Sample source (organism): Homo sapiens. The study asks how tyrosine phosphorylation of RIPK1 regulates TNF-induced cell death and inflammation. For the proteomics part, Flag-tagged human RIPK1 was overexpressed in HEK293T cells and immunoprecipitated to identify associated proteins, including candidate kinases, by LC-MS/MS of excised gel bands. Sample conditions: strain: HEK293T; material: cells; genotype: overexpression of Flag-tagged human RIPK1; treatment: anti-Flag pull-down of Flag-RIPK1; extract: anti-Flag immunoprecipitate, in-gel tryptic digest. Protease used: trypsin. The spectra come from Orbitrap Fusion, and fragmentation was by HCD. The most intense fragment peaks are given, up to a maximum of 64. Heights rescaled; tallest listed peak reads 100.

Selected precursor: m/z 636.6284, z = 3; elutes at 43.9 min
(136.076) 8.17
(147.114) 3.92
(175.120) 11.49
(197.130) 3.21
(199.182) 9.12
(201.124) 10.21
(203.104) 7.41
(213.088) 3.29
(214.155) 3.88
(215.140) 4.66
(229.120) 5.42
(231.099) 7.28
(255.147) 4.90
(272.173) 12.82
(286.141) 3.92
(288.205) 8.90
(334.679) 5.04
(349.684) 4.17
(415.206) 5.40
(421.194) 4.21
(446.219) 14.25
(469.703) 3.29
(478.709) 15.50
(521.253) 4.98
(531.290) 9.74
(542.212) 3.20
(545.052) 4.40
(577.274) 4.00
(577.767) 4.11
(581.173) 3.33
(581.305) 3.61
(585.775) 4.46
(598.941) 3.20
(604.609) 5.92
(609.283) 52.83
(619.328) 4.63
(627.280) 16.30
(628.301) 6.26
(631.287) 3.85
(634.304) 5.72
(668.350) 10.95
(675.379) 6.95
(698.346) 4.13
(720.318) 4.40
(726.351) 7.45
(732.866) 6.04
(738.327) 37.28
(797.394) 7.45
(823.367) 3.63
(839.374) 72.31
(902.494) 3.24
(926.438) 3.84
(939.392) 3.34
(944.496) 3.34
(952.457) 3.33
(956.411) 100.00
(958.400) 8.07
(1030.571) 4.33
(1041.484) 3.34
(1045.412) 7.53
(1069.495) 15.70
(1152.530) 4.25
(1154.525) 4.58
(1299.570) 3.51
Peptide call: SGNRPDVDDITEYC[Propionamide]PR 90%
Modifications: propionamide on C14
Molecular formula: C78H122N24O30S
Share of listed intensity explained: 71%
Cleavages seen: 11 of 15
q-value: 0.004
Organism: Homo sapiens
Peak identities:
(136.076) 8.17 "imm Y"
(147.114) 3.92 "?"
(175.120) 11.49 "y1"
(197.130) 3.21 "internal-IT-H2O"
(199.182) 9.12 "?"
(201.124) 10.21 "internal-DI-CO"
(203.104) 7.41 "internal-TE-CO"
(213.088) 3.29 "internal-PD"
(214.155) 3.88 "?"
(215.140) 4.66 "internal-IT"
(229.120) 5.42 "internal-DI"
(231.099) 7.28 "internal-TE"
(255.147) 4.90 "y2-NH3"
(272.173) 12.82 "y2"
(286.141) 3.92 "?"
(288.205) 8.90 "?"
(334.679) 5.04 "?"
(349.684) 4.17 "?"
(415.206) 5.40 "b4"
(421.194) 4.21 "b8^2+"
(446.219) 14.25 "y3"
(469.703) 3.29 "b9-H2O^2+"
(478.709) 15.50 "b9^2+"
(521.253) 4.98 "?"
(531.290) 9.74 "?"
(542.212) 3.20 "internal-PDVDD"
(545.052) 4.40 "?"
(577.274) 4.00 "?"
(577.767) 4.11 "?"
(581.173) 3.33 "?"
(581.305) 3.61 "?"
(585.775) 4.46 "b11^2+"
(598.941) 3.20 "?"
(604.609) 5.92 "?"
(609.283) 52.83 "y4"
(619.328) 4.63 "?"
(627.280) 16.30 "b6"
(628.301) 6.26 "?"
(631.287) 3.85 "?"
(634.304) 5.72 "?"
(668.350) 10.95 "?"
(675.379) 6.95 "?"
(698.346) 4.13 "?"
(720.318) 4.40 "y5-H2O"
(726.351) 7.45 "b7"
(732.866) 6.04 "?"
(738.327) 37.28 "y5"
(797.394) 7.45 "?"
(823.367) 3.63 "b8-H2O"
(839.374) 72.31 "y6"
(902.494) 3.24 "?"
(926.438) 3.84 "?"
(939.392) 3.34 "b9-NH3"
(944.496) 3.34 "?"
(952.457) 3.33 "y7"
(956.411) 100.00 "b9"
(958.400) 8.07 "?"
(1030.571) 4.33 "?"
(1041.484) 3.34 "?"
(1045.412) 7.53 "?"
(1069.495) 15.70 "b10"
(1152.530) 4.25 "b11-H2O"
(1154.525) 4.58 "?"
(1299.570) 3.51 "?"